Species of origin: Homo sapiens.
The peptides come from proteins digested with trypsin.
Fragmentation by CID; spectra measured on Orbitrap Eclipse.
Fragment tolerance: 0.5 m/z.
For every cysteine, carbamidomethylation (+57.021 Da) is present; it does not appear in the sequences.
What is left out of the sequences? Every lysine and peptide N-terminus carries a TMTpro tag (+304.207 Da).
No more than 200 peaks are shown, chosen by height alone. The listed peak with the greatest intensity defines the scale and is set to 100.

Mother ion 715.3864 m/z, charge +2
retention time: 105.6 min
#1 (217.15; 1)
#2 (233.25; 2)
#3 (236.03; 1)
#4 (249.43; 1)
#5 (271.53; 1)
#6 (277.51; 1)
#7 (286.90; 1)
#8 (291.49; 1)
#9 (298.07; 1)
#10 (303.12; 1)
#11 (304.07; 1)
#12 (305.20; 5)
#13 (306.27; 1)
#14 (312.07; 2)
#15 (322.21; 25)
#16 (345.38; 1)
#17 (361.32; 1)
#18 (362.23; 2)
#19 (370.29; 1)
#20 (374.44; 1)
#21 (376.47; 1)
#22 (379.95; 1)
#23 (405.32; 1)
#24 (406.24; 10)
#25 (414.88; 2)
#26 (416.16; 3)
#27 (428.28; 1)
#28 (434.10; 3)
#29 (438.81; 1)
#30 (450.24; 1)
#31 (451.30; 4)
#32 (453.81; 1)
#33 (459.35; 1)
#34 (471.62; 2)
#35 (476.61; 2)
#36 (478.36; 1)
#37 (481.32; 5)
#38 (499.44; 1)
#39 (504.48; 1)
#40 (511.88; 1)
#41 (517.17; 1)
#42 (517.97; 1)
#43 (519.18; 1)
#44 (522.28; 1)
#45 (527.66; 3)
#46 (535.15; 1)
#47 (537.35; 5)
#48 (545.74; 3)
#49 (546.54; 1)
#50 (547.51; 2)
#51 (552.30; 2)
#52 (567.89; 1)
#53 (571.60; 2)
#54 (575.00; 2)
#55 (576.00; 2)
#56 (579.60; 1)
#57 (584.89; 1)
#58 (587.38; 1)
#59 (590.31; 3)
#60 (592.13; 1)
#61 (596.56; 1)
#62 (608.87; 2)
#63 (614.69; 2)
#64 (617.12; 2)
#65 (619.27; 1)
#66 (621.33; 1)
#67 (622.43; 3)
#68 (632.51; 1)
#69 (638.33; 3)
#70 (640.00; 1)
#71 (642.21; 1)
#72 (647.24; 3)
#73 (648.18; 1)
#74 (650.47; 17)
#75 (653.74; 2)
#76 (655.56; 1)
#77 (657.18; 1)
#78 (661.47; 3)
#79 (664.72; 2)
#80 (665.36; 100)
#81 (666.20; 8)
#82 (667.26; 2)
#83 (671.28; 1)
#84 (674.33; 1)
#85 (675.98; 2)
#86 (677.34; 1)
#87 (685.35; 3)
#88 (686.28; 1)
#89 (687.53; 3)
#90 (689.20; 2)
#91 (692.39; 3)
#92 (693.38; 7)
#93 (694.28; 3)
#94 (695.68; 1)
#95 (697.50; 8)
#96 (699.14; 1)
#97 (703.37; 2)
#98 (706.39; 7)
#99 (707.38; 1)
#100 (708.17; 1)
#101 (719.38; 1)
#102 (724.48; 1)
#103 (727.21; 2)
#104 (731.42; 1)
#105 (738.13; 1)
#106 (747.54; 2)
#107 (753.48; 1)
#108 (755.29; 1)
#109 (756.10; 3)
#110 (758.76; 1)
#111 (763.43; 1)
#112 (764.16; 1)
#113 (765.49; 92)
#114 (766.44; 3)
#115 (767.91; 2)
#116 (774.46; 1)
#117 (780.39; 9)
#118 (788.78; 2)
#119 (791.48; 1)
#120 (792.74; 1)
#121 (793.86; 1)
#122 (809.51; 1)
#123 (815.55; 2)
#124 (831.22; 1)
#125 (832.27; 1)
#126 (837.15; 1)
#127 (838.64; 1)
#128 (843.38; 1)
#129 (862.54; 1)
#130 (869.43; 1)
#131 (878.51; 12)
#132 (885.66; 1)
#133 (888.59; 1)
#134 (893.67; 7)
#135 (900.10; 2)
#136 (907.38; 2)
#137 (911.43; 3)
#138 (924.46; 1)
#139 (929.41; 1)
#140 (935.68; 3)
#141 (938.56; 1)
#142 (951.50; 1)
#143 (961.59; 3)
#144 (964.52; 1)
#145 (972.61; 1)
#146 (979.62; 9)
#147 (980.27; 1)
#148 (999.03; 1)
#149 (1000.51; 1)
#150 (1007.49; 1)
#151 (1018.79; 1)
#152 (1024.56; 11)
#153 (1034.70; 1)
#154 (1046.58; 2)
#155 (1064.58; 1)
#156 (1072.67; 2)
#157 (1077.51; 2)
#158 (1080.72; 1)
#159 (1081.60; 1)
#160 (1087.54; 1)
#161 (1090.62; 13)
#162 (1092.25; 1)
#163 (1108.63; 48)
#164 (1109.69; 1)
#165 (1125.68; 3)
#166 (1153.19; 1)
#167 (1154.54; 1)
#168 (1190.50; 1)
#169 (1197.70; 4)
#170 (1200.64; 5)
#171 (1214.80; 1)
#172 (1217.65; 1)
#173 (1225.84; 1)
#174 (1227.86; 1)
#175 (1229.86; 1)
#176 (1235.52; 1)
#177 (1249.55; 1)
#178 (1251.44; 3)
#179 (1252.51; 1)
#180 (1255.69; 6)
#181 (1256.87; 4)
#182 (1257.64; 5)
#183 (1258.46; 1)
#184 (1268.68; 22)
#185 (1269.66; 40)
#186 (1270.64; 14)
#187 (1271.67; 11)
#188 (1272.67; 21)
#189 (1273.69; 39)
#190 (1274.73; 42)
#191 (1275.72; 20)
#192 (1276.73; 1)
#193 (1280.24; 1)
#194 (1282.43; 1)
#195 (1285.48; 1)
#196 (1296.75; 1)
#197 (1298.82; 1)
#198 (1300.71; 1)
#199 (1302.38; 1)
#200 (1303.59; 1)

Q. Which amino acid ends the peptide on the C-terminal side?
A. Arginine (R)

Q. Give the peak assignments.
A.
322.21 → y2 +FR
451.30 → y3 +E
552.30 → y4 +T
665.36 → y5 +L
780.39 → y6 +D
1024.56 → y8 +MI
406.24 → b1 +T
537.35 → b2 +M
650.47 → b3 +I
765.49 → b4 +D
878.51 → b5 +L
979.62 → b6 +T
1108.63 → b7 +E
1255.69 → b8 +F
305.20 → y2-17
961.59 → b6-18
1090.62 → b7-18
622.43 → a3
706.39 → prec-18^2
666.20 → y5 iso1
766.44 → b4 iso1
1109.69 → b7 iso1
1256.87 → b8 iso1

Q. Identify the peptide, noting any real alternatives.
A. {"TMIDLTEFR": "99%"}

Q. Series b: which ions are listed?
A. b1, b2, b3, b4, b5, b6, b7 and b8.

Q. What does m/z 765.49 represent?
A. Assignment for m/z 765.49: b4, i.e. the first 4 residues (TMID), charge 1+.

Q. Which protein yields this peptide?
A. Centrosomal protein of 290 kDa (CEP290, O15078), residues 513 to 521.